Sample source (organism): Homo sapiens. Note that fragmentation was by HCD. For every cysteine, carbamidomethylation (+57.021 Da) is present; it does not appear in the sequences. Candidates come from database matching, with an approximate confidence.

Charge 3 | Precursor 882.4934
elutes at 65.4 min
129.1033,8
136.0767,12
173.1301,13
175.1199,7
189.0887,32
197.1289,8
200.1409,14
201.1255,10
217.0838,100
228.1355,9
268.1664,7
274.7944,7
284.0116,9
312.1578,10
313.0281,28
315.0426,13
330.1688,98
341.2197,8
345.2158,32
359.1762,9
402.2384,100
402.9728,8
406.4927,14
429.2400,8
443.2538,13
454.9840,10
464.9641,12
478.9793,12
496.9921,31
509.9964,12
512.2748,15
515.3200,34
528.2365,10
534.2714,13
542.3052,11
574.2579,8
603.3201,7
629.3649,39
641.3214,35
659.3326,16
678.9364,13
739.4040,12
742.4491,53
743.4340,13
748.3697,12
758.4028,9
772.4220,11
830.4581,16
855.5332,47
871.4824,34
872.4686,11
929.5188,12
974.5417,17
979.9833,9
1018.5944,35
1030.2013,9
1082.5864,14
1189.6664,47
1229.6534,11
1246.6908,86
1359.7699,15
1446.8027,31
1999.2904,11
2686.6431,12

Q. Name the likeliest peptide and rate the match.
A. SEIISELVQTVSLGGNYLLNIGPTK (high, 99%)

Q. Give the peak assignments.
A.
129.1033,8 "y(1)-H2O"
136.0767,12 "Imm-Y"
173.1301,13 "internal IS-CO"
175.1199,7 "?"
189.0887,32 "a(2)"
197.1289,8 "?"
200.1409,14 "internal VQ-CO"
201.1255,10 "internal IS"
217.0838,100 "b(2)"
228.1355,9 "internal VQ"
268.1664,7 "internal IGP"
274.7944,7 "?"
284.0116,9 "?"
312.1578,10 "b(3)-H2O"
313.0281,28 "?"
315.0426,13 "?"
330.1688,98 "b(3)"
341.2197,8 "internal LVQ"
345.2158,32 "y(3)"
359.1762,9 "?"
402.2384,100 "y(4)"
402.9728,8 "?"
406.4927,14 "?"
429.2400,8 "internal SELV"
443.2538,13 "b(4)"
454.9840,10 "?"
464.9641,12 "?"
478.9793,12 "?"
496.9921,31 "?"
509.9964,12 "?"
512.2748,15 "b(5)-H2O"
515.3200,34 "y(5)"
528.2365,10 "?"
534.2714,13 "?"
542.3052,11 "?"
574.2579,8 "?"
603.3201,7 "?"
629.3649,39 "y(6)"
641.3214,35 "b(6)-H2O"
659.3326,16 "b(6)"
678.9364,13 "?"
739.4040,12 "?"
742.4491,53 "y(7)"
743.4340,13 "?"
748.3697,12 "?"
758.4028,9 "?"
772.4220,11 "b(7)"
830.4581,16 "?"
855.5332,47 "y(8)"
871.4824,34 "b(8)"
872.4686,11 "?"
929.5188,12 "?"
974.5417,17 "?"
979.9833,9 "?"
1018.5944,35 "y(9)"
1030.2013,9 "?"
1082.5864,14 "b(10)-H2O"
1189.6664,47 "y(11)"
1229.6534,11 "y(12)-NH3"
1246.6908,86 "y(12)"
1359.7699,15 "y(13)"
1446.8027,31 "y(14)"
1999.2904,11 "?"
2686.6431,12 "?"

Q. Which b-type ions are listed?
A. b2, b3, b4, b6, b7 and b8.

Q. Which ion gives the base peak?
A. m/z 402.2384 is labelled y(4), which refers to the last 4 residues (GPTK), charge 1+.